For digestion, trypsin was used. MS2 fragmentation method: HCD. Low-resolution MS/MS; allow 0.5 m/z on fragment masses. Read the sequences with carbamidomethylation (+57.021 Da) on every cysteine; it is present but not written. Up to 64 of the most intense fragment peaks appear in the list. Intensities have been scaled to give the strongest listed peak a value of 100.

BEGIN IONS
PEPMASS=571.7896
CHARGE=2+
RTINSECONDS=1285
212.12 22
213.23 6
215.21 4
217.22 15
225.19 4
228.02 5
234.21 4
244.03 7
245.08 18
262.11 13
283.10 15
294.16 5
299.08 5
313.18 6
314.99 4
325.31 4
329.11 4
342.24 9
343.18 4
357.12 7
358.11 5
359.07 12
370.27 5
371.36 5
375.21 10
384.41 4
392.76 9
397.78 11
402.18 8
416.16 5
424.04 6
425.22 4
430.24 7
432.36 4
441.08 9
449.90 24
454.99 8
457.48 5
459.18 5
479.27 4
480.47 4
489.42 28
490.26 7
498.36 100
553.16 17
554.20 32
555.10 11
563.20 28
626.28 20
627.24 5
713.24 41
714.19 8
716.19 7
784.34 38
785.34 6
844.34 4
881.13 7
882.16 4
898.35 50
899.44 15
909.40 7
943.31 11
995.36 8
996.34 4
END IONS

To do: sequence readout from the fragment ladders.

Since the precursor at m/z 571.7896 has charge 2+, its neutral mass is 1141.565 Da.

y series read C-terminus first; origin at water plus a proton (19.018):
y2 262.11: +243.09 = a mass that would fit D + K/Q, or E + N, or G + W, or R + S
y3 375.21: +113.10 = L/I
y5 626.28: +251.07 = a mass that would fit H + N
y6 713.24: +86.96 = S
y7 784.34: +71.10 = A
y8 898.35: +114.01 = N
y9 995.36: +97.01 = P
Subtract the last y ion from the whole peptide (MH+): 147.21 = F

b series, read from the N-terminus, beginning at a proton (1.007):
b2 245.08: +244.07 = a mass that would fit D + E, or F + P, or L/I + M, or M(+15.99) + P
b3 359.07: +113.99 = N
b4 430.24: +71.17 = A

Reading, N- to C-terminus: FPNAS(251.07 Da)L(243.09 Da) (unresolved stretches are given as masses). Each L may be isoleucine.

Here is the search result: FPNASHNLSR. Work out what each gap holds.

HN weighs 251.102, for the gap of 251.07.
SR weighs 243.133, for the gap of 243.09.
Total: 1141.563 Da calculated, 1141.565 Da from the precursor.

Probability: 99%
Annotated peaks:
  217.22 a2
  244.03 y2-H2O
  245.08 b2
  262.11 y2
  342.24 b3-NH3
  359.07 b3
  375.21 y3
  392.76 y7++
  402.18 a4
  430.24 b4
  449.90 y8++
  489.42 y9-H2O++ or y4
  498.36 y9++
  626.28 y5
  627.24 y5 13C
  713.24 y6
  714.19 y6 13C
  784.34 y7
  785.34 y7 13C
  898.35 y8
  899.44 y8 13C
  995.36 y9
  996.34 y9 13C